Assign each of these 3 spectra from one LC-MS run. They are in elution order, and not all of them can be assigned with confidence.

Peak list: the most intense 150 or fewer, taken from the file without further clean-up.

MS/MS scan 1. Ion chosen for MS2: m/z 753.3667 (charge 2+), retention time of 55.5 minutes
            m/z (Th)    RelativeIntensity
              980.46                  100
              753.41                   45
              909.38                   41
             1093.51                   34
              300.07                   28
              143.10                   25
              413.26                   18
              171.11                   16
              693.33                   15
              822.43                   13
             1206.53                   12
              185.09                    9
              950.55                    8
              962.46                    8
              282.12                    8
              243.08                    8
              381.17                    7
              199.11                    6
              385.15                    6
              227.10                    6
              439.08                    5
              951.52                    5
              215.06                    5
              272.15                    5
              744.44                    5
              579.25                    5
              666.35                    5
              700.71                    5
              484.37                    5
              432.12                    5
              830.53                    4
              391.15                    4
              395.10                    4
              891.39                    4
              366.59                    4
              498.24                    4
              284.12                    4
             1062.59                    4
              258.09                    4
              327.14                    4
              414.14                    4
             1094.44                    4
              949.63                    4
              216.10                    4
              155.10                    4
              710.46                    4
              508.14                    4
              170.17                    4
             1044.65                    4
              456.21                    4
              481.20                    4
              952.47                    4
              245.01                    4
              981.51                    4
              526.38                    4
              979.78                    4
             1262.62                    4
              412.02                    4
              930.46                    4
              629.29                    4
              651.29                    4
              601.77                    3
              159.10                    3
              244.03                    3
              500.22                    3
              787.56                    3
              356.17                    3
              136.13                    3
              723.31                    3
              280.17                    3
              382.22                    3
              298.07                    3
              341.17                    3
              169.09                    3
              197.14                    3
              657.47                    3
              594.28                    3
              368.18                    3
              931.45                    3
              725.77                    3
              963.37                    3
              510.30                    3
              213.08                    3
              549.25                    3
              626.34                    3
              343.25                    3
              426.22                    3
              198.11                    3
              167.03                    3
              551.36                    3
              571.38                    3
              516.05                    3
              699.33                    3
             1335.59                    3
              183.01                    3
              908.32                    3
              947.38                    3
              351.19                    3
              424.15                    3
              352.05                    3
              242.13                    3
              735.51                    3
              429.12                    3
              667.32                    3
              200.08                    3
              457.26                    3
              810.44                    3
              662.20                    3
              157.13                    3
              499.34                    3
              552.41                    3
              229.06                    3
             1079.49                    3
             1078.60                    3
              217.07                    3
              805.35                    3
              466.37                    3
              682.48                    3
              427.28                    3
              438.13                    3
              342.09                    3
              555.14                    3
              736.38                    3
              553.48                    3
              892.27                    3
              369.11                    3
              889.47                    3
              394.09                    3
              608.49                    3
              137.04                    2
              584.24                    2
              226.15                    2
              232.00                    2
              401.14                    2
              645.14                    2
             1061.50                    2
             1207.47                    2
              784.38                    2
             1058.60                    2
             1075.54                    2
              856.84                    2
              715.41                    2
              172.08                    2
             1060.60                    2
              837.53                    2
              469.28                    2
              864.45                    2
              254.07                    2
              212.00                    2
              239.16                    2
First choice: GLELIASENFC(+57.02)SR(+10.01) (high)
Mods: carbamidomethylation on C11 and a heavy SILAC label on R13; Observed mass: 1504.719 Da
Annotated peaks:
mz,ion
143.10,a2
171.11,b2
185.09,y1
282.12,b3-H2O
300.07,b3
413.26,b4
432.12,y3
526.38,b5
579.25,y4
666.35,b7-H2O
693.33,y5
805.35,y6-NH3
822.43,y6
891.39,y7-H2O
909.38,y7
980.46,y8
981.51,y8 isotope
1093.51,y9
1094.44,y9 isotope
1206.53,y10
1207.47,y10 isotope
1335.59,y11

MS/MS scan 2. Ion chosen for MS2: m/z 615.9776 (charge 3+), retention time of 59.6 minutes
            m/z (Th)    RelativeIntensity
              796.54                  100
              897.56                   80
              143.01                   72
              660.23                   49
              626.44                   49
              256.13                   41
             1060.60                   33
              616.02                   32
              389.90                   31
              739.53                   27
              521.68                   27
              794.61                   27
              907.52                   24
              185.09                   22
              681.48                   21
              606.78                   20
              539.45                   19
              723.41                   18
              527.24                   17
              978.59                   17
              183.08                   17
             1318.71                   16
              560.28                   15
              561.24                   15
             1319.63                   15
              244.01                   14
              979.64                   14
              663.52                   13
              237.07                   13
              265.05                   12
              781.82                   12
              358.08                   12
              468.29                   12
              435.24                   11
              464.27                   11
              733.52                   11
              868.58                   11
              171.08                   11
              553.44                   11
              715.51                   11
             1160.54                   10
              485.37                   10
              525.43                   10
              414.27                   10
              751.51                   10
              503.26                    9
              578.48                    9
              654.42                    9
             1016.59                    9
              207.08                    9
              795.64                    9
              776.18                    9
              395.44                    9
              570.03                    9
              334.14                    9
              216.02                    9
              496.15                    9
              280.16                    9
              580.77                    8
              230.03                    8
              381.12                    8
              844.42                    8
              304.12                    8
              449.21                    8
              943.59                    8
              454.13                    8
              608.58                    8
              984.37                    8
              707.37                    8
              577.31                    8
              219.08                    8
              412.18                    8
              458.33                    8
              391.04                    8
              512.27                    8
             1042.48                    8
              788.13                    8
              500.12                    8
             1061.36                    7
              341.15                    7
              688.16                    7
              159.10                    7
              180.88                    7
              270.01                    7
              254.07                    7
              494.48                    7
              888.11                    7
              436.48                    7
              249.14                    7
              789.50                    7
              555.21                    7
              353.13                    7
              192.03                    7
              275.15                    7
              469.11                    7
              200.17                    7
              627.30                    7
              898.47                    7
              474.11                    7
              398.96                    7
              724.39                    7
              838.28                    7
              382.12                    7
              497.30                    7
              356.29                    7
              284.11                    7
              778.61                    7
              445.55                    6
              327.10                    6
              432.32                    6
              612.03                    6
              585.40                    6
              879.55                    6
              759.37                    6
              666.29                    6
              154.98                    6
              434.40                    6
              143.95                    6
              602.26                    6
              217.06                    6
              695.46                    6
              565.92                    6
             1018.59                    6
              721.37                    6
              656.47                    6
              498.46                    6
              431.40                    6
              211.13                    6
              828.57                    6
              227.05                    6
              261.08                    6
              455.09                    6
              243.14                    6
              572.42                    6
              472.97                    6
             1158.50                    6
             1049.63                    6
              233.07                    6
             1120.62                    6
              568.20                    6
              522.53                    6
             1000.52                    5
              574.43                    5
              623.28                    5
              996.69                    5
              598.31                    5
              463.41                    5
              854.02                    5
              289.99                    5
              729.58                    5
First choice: SAAPHPGDIGDFINEGLK(+8.01) (low)
Observed mass: 1844.911 Da
Annotated peaks:
mz,ion
159.10,b2
230.03,b3
327.10,b4
454.13,y4
464.27,b5
568.20,y5
681.48,y6
733.52,b8
828.57,y7
844.42,y16^2
943.59,y8
1018.59,b11

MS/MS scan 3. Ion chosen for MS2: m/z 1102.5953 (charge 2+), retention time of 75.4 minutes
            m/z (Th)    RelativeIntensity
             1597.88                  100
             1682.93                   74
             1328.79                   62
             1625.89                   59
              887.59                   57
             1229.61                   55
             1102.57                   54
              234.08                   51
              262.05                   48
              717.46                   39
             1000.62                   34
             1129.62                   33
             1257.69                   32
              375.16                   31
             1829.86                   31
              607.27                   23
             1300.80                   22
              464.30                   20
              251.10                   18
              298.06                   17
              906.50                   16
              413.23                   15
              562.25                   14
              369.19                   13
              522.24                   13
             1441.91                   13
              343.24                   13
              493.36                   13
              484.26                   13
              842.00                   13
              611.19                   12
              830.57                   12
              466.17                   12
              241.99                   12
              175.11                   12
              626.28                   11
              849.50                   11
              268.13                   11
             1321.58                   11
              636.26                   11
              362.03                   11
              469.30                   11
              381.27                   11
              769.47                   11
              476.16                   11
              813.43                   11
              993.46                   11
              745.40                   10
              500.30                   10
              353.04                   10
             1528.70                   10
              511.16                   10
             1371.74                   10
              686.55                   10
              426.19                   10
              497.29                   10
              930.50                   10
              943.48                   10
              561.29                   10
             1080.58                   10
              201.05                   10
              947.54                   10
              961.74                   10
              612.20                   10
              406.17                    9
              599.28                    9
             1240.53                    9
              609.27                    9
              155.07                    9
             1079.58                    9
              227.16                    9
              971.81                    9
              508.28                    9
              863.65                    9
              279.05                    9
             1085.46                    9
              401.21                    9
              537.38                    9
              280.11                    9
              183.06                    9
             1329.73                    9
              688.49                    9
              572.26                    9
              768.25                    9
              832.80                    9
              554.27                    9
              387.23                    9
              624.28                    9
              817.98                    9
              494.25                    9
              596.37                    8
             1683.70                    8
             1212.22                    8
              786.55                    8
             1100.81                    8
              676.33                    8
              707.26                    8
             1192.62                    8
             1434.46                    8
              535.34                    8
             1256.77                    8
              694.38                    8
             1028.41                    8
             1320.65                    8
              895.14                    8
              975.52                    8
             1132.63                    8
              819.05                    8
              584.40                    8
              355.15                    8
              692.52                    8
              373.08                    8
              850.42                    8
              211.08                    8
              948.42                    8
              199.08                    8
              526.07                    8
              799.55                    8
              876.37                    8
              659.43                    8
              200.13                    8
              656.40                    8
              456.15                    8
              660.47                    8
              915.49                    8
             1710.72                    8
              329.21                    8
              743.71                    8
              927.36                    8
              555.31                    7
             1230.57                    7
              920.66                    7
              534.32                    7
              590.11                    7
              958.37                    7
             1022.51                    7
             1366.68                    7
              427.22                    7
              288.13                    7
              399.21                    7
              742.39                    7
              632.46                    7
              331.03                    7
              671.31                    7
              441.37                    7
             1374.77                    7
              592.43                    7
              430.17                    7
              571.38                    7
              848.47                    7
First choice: (+57.02)-GFLFGPSLAQELGLGC(+57.02)VLIR (low)
Observed mass: 2203.176 Da
Annotated peaks:
mz,ion
175.11,y1
234.08,a2
262.05,b2
288.13,y2
375.16,b3
401.21,y3
500.30,y4
522.24,b4
561.29,b5-H2O
676.33,b6
717.46,y6
745.40,b7-H2O
813.43,y7-NH3 or y15^2
830.57,y7
842.00,y16^2
848.47,a8
876.37,b8
887.59,y8
915.49,y17^2
947.54,b9
1000.62,y9
1129.62,y10
1257.69,y11
1328.79,y12
1329.73,y12 isotope
1374.77,b13
1441.91,y13
1528.70,y14
1625.89,y15
1682.93,y16
1829.86,y17

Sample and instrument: Biological source: Homo sapiens. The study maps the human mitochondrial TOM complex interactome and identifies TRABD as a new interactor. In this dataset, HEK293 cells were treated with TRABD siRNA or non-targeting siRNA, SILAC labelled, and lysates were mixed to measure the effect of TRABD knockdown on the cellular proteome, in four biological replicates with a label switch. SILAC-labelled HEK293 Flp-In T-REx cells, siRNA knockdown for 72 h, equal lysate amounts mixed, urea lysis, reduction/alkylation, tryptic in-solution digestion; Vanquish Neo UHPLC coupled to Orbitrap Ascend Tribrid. Sample conditions: strain: HEK293 Flp-In T-REx; material: whole cell lysate; medium: SILAC DMEM high glucose with 10% dialyzed FBS; time: 72 h after siRNA transfection; silac mix: TRABD siRNA versus non-targeting siRNA. The protein sample was treated with trypsin for digestion. Acquisition details: instrument Orbitrap Ascend, fragmentation HCD. Fragment tolerance: 0.5 m/z.